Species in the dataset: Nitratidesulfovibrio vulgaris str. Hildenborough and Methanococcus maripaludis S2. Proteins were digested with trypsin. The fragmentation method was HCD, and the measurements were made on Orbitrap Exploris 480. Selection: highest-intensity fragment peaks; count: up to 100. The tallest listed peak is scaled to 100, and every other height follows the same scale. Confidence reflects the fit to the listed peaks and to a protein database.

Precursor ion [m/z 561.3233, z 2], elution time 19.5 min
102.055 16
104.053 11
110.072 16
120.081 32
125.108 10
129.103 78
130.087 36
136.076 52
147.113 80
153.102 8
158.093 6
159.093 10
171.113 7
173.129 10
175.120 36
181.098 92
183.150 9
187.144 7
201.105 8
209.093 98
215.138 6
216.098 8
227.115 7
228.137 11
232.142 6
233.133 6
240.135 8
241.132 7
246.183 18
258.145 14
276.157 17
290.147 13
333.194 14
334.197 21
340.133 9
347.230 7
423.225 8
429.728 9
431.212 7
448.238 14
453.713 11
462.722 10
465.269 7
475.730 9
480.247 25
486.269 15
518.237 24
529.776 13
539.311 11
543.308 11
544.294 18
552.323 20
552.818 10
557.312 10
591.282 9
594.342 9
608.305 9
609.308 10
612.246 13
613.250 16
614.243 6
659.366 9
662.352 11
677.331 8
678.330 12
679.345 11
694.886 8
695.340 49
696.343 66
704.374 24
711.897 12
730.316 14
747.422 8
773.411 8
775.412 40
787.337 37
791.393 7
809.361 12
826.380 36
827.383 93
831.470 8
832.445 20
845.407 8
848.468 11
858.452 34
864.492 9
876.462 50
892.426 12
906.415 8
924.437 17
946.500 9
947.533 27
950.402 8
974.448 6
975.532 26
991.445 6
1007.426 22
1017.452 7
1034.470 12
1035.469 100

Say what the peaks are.
120.081  Imm-F
129.103  y1-H2O+
130.087  y1-NH3+
147.113  y1+
241.132  b2-NH3+
246.183  y2+
347.230  y3+
429.728  b8-H2O++
486.269  b4+
557.312  b5+
704.374  b6+
747.422  a7+
775.412  b7+
848.468  a8+
858.452  b8-H2O+
864.492  y8+
876.462  b8+
947.533  a9+
975.532  b9+

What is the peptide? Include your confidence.
#1 TRLDAFATVK, probability 99%

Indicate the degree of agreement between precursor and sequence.
Using the theoretical m/z of 561.3193, one obtains an error of +7.1 ppm.

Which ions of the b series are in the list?
b4, b5, b6, b7, b8 and b9.

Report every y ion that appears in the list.
y1, y2, y3 and y8.

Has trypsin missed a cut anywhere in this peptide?
1 (after R2).